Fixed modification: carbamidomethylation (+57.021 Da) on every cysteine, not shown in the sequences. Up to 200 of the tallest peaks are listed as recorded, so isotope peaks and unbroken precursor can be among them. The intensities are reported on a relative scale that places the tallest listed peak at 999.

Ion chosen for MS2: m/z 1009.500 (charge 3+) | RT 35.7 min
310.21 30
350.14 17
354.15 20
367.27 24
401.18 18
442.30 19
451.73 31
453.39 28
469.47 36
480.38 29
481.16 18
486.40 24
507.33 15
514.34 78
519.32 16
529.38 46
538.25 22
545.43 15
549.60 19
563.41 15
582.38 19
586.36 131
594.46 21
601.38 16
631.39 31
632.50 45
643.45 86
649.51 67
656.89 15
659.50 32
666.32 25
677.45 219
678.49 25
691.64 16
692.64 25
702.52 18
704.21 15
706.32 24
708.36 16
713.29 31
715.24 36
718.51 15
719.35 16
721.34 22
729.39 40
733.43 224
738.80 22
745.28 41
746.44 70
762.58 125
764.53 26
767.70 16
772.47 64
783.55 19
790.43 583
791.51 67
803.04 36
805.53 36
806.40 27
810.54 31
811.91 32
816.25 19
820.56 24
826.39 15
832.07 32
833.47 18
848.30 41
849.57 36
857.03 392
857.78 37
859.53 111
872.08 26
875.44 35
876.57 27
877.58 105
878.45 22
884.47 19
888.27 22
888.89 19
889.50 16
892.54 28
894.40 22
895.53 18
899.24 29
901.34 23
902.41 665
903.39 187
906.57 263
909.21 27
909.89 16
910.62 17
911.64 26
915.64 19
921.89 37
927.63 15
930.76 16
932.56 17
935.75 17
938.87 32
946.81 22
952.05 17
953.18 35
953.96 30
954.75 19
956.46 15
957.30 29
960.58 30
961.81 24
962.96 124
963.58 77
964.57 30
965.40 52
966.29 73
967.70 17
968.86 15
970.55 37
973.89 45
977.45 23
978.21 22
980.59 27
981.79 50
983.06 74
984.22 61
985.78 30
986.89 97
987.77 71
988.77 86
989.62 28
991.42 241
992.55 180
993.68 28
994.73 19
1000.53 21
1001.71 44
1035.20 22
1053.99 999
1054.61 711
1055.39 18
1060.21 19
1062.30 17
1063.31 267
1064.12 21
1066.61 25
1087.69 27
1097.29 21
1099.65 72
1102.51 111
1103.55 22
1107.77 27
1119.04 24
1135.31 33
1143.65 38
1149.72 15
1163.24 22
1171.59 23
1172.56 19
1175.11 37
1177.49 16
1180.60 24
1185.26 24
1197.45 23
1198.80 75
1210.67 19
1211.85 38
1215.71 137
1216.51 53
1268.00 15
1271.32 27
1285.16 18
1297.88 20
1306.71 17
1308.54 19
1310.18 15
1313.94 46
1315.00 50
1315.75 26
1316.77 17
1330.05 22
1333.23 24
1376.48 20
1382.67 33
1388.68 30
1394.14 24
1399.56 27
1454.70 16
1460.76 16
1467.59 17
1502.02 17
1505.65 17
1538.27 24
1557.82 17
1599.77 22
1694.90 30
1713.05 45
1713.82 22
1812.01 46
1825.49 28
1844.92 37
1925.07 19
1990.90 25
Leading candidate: VN[+0.9840]GLGVSGSEVVVDGDNLVITVPGNDGSEAR, probability 0.70
Annotation: 805.53 (y8), 902.41 (y9), 1102.51 (y11), 1215.71 (y12), 772.47 (b9), 901.34 (b10), 1000.53 (b11), 1099.65 (b12), 1599.77 (b17), 857.03 (b18++), 1812.01 (b19), 962.96 (b20++), 1063.31 (b22++), 762.58 (y15-H2O++), 367.27 (b4-H2O), 1053.99 (b22-H2O++), 903.39 (y9 isotope), 1103.55 (y11 isotope), 1216.51 (y12 isotope)

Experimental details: The sample originates from Mycobacterium tuberculosis variant bovis BCG. Sample conditions: strain: BCG; material: membrane vesicles; extract: SDS-PAGE in-gel tryptic digest. The peptides come from proteins digested with trypsin. The instrument used was LTQ Orbitrap Velos Pro. MS2 resolution: low (0.5 m/z tolerance).